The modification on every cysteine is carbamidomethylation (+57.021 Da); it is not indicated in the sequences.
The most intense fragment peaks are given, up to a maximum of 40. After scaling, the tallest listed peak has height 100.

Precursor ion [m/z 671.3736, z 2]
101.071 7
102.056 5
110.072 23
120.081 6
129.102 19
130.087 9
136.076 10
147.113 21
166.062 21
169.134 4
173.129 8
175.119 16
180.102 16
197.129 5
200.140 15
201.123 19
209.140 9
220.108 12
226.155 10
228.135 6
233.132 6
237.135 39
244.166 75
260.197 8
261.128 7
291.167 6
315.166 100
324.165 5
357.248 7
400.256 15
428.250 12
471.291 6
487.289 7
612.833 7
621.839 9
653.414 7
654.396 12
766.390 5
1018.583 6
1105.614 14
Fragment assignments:
* 110.072 = imm H
* 129.102 = y1-H2O
* 130.087 = y1-NH3
* 147.113 = y1
* 209.140 = a2
* 237.135 = b2
* 260.197 = y2
* 324.165 = b3
* 612.833 = y12-H2O²⁺
* 621.839 = y12²⁺
* 1018.583 = y10
* 1105.614 = y11
Match: VHSN(deam)GAITSTILK (0.75) / another sequence or form (0.25)
Precursor neutral mass: 1340.733 Da

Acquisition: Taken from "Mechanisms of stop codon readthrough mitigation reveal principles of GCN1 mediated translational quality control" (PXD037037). Species listed for the study: Caenorhabditis elegans and Homo sapiens. Protease: trypsin. The spectra come from Q Exactive HF, and fragmentation was by HCD.